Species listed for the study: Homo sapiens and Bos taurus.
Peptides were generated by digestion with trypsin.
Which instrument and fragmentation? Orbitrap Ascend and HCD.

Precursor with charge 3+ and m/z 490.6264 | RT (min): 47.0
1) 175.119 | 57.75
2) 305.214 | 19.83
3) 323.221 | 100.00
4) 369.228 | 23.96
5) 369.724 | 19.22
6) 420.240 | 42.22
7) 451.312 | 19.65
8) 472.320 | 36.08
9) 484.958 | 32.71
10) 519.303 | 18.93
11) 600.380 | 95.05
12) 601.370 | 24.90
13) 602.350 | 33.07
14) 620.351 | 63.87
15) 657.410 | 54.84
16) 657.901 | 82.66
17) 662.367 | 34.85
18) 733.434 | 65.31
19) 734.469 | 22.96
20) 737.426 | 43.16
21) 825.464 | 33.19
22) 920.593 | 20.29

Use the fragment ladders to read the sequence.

The neutral mass is 1468.857 Da for the 3+ precursor at m/z 490.6264.

The y series is read from the C-terminus and starts from water plus a proton (19.018):
y1 175.119: +156.101 = R
y? 472.320: +297.201 = an unassigned stretch
y? 600.380: +128.060 = Q
y? 737.426: +137.046 = H
Difference between MH+ and the last y ion: 732.44 = an unassigned stretch

b series read N-terminus first; origin at a proton (1.007):
b1 420.240: +419.233 = D with the terminal +304.21
b2 519.303: +99.063 = V
b3 620.351: +101.048 = T
b4 733.434: +113.083 = L/I

What the steps support is [TMTpro]-DVTLHQ[gap 297.201]R; they leave the rest open. L = Leu or Ile.

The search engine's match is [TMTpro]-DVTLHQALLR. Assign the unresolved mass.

The gap of 297.201 is ALL, calculated 297.205.
The whole peptide comes to 1468.869 Da, against 1468.857 measured.

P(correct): 99%
What each peak is: y5 600.380, b4 733.434, b3 620.351, y1 175.119, y6 737.426, b1 420.240, y4 472.320, b3-H2O 602.350, precursor-NH3+++ 484.958, y6++ 369.228, cleaved tag 305.214, b2 519.303